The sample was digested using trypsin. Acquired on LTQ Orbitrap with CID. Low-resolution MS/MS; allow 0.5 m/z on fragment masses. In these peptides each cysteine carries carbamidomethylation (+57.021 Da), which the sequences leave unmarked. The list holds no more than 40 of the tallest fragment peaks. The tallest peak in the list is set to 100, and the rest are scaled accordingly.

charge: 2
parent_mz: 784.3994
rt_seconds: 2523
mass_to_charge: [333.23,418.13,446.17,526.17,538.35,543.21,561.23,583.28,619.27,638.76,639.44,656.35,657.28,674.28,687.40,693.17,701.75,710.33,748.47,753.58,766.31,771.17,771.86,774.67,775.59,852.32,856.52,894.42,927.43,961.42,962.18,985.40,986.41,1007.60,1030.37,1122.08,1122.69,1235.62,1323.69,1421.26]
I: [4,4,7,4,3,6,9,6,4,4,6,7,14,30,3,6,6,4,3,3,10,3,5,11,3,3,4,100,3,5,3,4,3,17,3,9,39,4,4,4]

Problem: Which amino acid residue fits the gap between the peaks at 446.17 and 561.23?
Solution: The match is aspartate (D): gap 115.06, residue mass 115.03.

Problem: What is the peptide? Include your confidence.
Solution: MSNIDIPTLCYLK (confidence 99%)

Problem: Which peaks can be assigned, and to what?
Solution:
333.23 → b3
418.13 → a4
446.17 → b4
543.21 → b5-H2O
561.23 → b5
583.28 → y4
656.35 → b6-H2O
657.28 → b6-NH3
674.28 → b6
894.42 → y7
985.40 → b9
986.41 → b9 isotope
1007.60 → y8
1122.69 → y9
1235.62 → y10

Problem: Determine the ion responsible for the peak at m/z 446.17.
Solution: The ion at m/z 446.17 is b4, corresponding to the first 4 residues (MSNI), charge 1+.

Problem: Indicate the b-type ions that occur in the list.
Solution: b3, b4, b5, b6 and b9.

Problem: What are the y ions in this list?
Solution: y4, y7, y8, y9 and y10.